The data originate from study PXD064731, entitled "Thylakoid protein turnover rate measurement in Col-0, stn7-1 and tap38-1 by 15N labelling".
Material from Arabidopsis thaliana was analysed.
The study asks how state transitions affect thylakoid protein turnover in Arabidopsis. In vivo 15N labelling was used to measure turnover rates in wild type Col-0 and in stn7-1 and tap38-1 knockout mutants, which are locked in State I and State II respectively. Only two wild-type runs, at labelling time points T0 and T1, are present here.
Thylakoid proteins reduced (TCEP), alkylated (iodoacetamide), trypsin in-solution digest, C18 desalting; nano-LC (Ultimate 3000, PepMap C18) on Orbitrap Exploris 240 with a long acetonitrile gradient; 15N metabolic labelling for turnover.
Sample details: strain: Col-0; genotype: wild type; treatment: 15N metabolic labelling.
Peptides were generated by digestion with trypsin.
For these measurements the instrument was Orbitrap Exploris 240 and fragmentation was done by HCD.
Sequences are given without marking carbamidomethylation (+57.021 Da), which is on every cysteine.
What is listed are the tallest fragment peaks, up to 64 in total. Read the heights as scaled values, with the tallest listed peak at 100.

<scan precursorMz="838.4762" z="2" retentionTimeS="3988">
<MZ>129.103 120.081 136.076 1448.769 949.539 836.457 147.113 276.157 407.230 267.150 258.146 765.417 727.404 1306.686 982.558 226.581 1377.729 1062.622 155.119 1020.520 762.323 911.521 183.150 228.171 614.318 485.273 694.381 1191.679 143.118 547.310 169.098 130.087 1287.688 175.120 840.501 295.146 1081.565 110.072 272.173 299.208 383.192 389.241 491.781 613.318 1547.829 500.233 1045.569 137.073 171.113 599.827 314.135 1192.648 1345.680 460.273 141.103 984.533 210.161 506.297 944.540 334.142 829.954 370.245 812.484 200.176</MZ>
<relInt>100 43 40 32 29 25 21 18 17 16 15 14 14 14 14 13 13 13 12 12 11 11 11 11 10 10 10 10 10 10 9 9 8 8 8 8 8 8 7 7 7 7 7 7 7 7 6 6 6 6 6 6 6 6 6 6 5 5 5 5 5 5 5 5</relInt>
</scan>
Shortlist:
- KVAADEILAAFSAIEK (confidence 0.99)
Modifications: none; Formula: C76H126N18O24; Calculated mass: 1674.9192 Da; Precursor error: +11.1 ppm; Bond coverage: 15 of 15; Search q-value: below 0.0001; Order not fixed by the main ion series: none
Ions assigned: immonium F 120.081, y1-H2O 129.103, y1-NH3 130.087, internal-VA-CO 143.118, y1 147.113, internal-VA 171.113, a2 200.176, b2-H2O 210.161, b2 228.171, y2-H2O 258.146, y2 276.157, b3 299.208, b4 370.245, y3 389.241, y4 460.273, b5 485.273, b10^2+ 491.781, y5 547.310, b12-H2O^2+ 599.827, b6 614.318, y6 694.381, b7 727.404, y7 765.417, p-NH3^2+ 829.954, y8 836.457, b9 911.521, y9 949.539, b10 982.558, y10 1062.622, y11 1191.679, b13 1287.688, y12 1306.686, y13 1377.729, y14 1448.769, y15 1547.829